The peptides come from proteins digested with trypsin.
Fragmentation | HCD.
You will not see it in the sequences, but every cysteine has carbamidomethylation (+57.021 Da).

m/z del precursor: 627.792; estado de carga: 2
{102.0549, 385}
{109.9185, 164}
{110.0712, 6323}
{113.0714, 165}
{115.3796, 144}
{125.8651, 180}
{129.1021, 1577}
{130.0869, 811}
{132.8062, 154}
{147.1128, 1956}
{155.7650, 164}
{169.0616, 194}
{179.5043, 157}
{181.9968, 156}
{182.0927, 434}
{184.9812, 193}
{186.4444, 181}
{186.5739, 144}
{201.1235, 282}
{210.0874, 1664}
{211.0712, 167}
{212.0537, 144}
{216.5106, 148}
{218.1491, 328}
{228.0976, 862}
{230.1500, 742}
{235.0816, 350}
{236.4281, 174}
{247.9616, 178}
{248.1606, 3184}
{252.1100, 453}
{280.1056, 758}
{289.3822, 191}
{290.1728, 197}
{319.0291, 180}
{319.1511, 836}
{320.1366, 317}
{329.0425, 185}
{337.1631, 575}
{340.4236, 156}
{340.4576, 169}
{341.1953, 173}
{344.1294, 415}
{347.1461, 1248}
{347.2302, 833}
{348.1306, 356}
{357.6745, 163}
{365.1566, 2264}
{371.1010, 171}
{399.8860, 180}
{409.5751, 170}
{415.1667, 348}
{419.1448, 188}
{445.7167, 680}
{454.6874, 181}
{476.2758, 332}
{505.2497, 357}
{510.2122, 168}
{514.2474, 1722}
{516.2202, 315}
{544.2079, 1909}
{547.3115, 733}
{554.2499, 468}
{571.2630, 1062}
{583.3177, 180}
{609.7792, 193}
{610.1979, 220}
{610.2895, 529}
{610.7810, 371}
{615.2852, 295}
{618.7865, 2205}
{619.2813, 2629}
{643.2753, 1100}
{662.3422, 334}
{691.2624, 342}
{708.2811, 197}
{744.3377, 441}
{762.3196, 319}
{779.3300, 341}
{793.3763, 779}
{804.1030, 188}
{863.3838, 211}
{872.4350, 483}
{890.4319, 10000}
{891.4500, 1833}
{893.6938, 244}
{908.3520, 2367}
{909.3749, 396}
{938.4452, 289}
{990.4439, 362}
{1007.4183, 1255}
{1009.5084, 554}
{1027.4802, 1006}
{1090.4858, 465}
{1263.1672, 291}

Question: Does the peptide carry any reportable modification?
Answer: Yes. What should be reported: acetylation on the N-terminus.

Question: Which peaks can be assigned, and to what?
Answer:
- y1+, 147.1128
- y2+, 248.1606
- y3+, 347.2302
- y4+, 476.2758
- y5+, 547.3115
- y6+, 662.3422
- y7+, 793.3763
- y8+, 890.4319
- y8++, 445.7167
- y9+, 1027.4802
- y9++, 514.2474
- y10++, 571.2630
- b2+, 228.0976
- b3+, 365.1566
- b6+, 708.2811
- b8+, 908.3520
- b8++, 454.6874
- b9+, 1007.4183
- y1-H2O+, 129.1021
- y1-NH3+, 130.0869
- y2-H2O+, 230.1500
- y8-H2O+, 872.4350
- y9-H2O++, 505.2497
- b2-H2O+, 210.0874
- b2-NH3+, 211.0712
- b3-H2O+, 347.1461
- b3-NH3+, 348.1306
- b6-NH3+, 691.2624
- a3+, 337.1631
- parent-H2O++, 618.7865
- parent-NH3++, 619.2813
- internal VT, 201.1235
- internal NH, 252.1100
- internal PMD, 344.1294
- internal PMDA, 415.1667
- internal PMDAE, 544.2079
- internal PMDAEV, 643.2753
- E immonium, 102.0549
- H immonium, 110.0712

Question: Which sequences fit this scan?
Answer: (+42.01)-ANHPMDAEVTK
Match probability: 99%

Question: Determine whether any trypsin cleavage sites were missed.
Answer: No.